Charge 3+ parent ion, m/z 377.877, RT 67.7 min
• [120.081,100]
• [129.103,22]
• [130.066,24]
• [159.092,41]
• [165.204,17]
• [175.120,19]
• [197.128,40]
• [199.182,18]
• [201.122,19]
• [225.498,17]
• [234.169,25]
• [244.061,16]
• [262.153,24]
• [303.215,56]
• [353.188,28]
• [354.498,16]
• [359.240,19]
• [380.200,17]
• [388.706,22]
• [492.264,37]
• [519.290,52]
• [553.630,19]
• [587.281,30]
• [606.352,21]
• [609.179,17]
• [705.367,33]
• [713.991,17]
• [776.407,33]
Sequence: ELLAWTDKR
Conf.: confident
Mods: none | Cleavages seen: 5 of 8 | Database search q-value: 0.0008 | Source protein: GEM-interacting protein (Gmip, Q6PGG2) | Protein positions: 114-122 | Species: Mus musculus | Precursor neutral mass: 1130.609 Da | Order not shown by the fragments: E1-L3, T6-D7
Marked peaks: 159.09 immonium W | 175.12 y1 | 303.22 y2 | 353.19 y5^2 | 388.71 y6^2 | 519.29 y4 | 705.37 y5 | 776.41 y6

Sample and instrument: Sample species: Mus musculus. The protease here was trypsin. Fragmentation was carried out by HCD, with Orbitrap Exploris 480 as the instrument.